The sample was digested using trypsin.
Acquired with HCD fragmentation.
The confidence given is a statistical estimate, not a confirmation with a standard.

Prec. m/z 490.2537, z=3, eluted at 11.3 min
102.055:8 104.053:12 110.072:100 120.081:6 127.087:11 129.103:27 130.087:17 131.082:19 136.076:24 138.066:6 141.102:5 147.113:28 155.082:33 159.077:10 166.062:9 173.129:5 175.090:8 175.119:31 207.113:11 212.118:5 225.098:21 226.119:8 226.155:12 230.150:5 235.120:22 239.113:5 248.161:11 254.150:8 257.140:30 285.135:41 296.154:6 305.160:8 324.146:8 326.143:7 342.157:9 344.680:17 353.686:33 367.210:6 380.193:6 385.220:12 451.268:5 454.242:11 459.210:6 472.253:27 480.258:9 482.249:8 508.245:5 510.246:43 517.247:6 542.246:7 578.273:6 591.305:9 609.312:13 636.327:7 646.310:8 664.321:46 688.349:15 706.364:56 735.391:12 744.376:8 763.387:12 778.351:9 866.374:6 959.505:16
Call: HFGPAPGVPHSHTK - 0.99
Modified residues: none
Formula: C67H97N21O17
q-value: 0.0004
Measured neutral mass: 1467.739 Da
Order not shown by the fragments: H1-F2, P4-A5, P6-G7
Assigned peaks: 147.113 = y1+; 248.161 = y2+; 385.220 = y3+; 472.253 = y4+; 609.312 = y5+; 305.160 = y5++; 706.364 = y6+; 353.686 = y6++; 959.505 = y9+; 480.258 = y9++; 285.135 = b2+; 342.157 = b3+; 510.246 = b5+; 664.321 = b7+; 763.387 = b8+; 129.103 = y1-H2O+; 130.087 = y1-NH3+; 230.150 = y2-H2O+; 367.210 = y3-H2O+; 454.242 = y4-H2O+; 591.305 = y5-H2O+; 296.154 = y5-H2O++; 688.349 = y6-H2O+; 344.680 = y6-H2O++; 324.146 = b3-H2O+; 646.310 = b7-H2O+; 257.140 = a2+; 482.249 = a5+; 636.327 = a7+; 735.391 = a8+; 127.087 = int. GP-CO; 155.082 = int. GP; 225.098 = int. HS; 226.119 = int. GPA; 235.120 = int. PH; 239.113 = int. HT; 254.150 = int. PGV; 459.210 = int. PHSH; 110.072 = immonium H; 120.081 = immonium F